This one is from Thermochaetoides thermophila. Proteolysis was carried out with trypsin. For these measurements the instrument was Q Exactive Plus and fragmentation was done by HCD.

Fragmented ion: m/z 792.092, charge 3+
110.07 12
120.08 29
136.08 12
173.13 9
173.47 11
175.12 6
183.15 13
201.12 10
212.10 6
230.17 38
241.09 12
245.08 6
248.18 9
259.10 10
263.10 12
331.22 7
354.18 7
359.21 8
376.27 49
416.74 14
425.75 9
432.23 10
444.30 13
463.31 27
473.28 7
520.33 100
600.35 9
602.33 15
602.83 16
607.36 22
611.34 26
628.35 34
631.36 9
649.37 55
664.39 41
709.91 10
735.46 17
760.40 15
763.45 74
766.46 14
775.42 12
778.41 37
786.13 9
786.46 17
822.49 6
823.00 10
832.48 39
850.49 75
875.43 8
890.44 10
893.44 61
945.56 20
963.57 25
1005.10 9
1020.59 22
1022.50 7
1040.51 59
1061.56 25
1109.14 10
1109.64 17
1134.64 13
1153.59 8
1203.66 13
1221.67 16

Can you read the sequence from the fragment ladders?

The precursor appears at m/z 792.092 with charge 3+; its neutral mass is 2373.254 Da.

Beginning at water plus a proton (19.018), read the y ions from the C-terminus:
y1 376.27: +357.25 = K(+229.16)
y2 463.31: +87.04 = S
y3 520.33: +57.02 = G
y4 649.37: +129.04 = E
y5 778.41: +129.04 = E
y6 893.44: +115.03 = D
y7 1040.51: +147.07 = F
y8 1153.59: +113.08 = L/I
Delta (MH+ - last y): 1220.67 = residues not identified by this step

b ladder from the N-terminus, baseline proton = 1.007:
b1 331.22: +330.21 = T with the terminal +229.16
b2 444.30: +113.08 = L/I
b3 607.36: +163.06 = Y
b4 664.39: +57.03 = G
b5 763.45: +99.06 = V
b6 850.49: +87.04 = S
b7 963.57: +113.08 = L/I
b8 1020.59: +57.02 = G
b9 1134.64: +114.05 = N
b10 1221.67: +87.03 = S

Calculated mass 2373.247 Da; matched peptide (+229.16)-TLYGVSIGNSLFDEEGSK(+229.16). Telling L from I takes more than these masses.

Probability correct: 0.90
Matched peaks: 520.33 [y3], 850.49 [b6], 763.45 [b5], 893.44 [y6], 1040.51 [y7], 649.37 [y4], 376.27 [y1], 664.39 [b4], 832.48 [b6-H2O], 230.17 [intact tag], 778.41 [y5], 120.08 [immonium F], 463.31 [y2], 963.57 [b7], 1020.59 [b8], 607.36 [b3], 945.56 [b7-H2O], 735.46 [a5], 1221.67 [b10], 760.40 [y5-H2O], 1203.66 [b10-H2O], 444.30 [b2], 1134.64 [b9], 136.08 [immonium Y], 241.09 [internal-GNS-H2O], 263.10 [internal-FD], 259.10 [internal-GNS], 201.12 [internal-SI], 173.13 [internal-SI-CO], 631.36 [y4-H2O], 1153.59 [y8], 875.43 [y6-H2O], 1022.50 [y7-H2O], 331.22 [b1], 245.08 [internal-DE], 822.49 [a6]